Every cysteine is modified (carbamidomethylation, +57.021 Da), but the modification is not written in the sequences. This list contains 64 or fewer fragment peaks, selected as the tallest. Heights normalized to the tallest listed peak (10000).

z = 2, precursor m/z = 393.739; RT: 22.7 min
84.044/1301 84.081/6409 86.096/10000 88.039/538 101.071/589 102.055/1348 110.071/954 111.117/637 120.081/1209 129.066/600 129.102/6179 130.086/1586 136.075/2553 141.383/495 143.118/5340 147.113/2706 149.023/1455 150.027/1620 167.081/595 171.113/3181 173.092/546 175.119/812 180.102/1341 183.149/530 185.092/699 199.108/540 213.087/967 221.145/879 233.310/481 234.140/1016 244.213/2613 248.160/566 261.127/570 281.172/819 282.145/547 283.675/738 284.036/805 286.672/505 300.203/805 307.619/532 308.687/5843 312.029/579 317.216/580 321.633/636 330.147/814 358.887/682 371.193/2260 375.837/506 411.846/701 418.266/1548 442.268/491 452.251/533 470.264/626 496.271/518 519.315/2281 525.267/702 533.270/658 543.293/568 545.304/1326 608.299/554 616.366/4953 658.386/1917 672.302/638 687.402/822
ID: VAPTTAVK
Probability correct: 0.99
Mods: none
Formula: C35H63N9O11
From protein: Mitochondrial carrier protein, putative (EHI_095150, C4M4S8)
Species: Entamoeba histolytica
Measured neutral mass: 785.463 Da
Peak identities:
84.044/1301[?] 84.081/6409[imm. K-NH3] 86.096/10000[?] 88.039/538[?] 101.071/589[?] 102.055/1348[?] 110.071/954[?] 111.117/637[?] 120.081/1209[?] 129.066/600[?] 129.102/6179[y1-H2O] 130.086/1586[y1-NH3] 136.075/2553[?] 141.383/495[?] 143.118/5340[a2] 147.113/2706[y1] 149.023/1455[?] 150.027/1620[?] 167.081/595[?] 171.113/3181[b2] 173.092/546[?] 175.119/812[?] 180.102/1341[?] 183.149/530[?] 185.092/699[?] 199.108/540[?] 213.087/967[?] 221.145/879[?] 233.310/481[?] 234.140/1016[?] 244.213/2613[?] 248.160/566[?] 261.127/570[?] 281.172/819[?] 282.145/547[?] 283.675/738[?] 284.036/805[?] 286.672/505[?] 300.203/805[?] 307.619/532[?] 308.687/5843[y6^2+] 312.029/579[?] 317.216/580[y3] 321.633/636[?] 330.147/814[?] 358.887/682[?] 371.193/2260[internal APTT] 375.837/506[?] 411.846/701[?] 418.266/1548[y4] 442.268/491[a5] 452.251/533[b5-H2O] 470.264/626[b5] 496.271/518[?] 519.315/2281[y5] 525.267/702[?] 533.270/658[?] 543.293/568[?] 545.304/1326[?] 608.299/554[?] 616.366/4953[y6] 658.386/1917[?] 672.302/638[?] 687.402/822[y7]

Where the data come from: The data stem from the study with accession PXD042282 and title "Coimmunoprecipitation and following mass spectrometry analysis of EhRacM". Biological source: Entamoeba histolytica HM-1:IMSS. Experimental condition: strain: HM-1:IMSS; material: trophozoites; genotype: HA-EhRacM overexpression; treatment: DSP crosslinking; medium: BIS medium; extract: anti-HA co-immunoprecipitation eluate. Proteins were proteolysed with trypsin. Instrument | Orbitrap Fusion Lumos.